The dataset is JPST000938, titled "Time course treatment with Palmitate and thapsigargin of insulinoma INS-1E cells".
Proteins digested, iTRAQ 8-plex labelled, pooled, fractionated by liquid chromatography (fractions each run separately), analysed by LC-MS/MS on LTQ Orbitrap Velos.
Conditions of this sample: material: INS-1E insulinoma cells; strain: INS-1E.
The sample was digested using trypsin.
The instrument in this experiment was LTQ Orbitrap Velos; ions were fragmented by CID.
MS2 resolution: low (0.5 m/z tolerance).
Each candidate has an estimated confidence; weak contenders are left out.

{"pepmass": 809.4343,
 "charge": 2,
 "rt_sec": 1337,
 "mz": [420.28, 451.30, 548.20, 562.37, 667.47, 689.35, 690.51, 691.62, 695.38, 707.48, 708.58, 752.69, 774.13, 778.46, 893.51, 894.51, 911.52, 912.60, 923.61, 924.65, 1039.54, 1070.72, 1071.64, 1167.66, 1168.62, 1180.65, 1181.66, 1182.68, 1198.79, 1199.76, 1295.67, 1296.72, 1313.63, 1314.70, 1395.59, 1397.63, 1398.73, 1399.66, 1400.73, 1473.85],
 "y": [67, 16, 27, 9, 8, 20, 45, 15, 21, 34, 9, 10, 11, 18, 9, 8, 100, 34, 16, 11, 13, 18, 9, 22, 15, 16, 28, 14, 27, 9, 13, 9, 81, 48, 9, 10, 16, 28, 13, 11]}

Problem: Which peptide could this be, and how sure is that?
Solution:
1. [iTRAQ8plex]-DQFTDQQK[iTRAQ8plex]	99%

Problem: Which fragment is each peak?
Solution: y1 (451.30), y3 (707.48), y5 (923.61), y6 (1070.72), y7 (1198.79), b1 (420.28), b2 (548.20), b3 (695.38), b5 (911.52), b6 (1039.54), b7 (1167.66), y2-17 (562.37), y3-18 (689.35), y3-17 (690.51), y7-18 (1180.65), y7-17 (1181.66), b4-18 (778.46), b5-18 (893.51), a3 (667.47), y3-17 iso1 (691.62), y3 iso1 (708.58), b5 iso1 (912.60), y5 iso1 (924.65), y6 iso1 (1071.64), b7 iso1 (1168.62), y7-17 iso1 (1182.68), y7 iso1 (1199.76)

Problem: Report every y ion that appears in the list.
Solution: y1, y3, y5, y6 and y7.

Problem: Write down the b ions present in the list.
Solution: b1, b2, b3, b5, b6 and b7.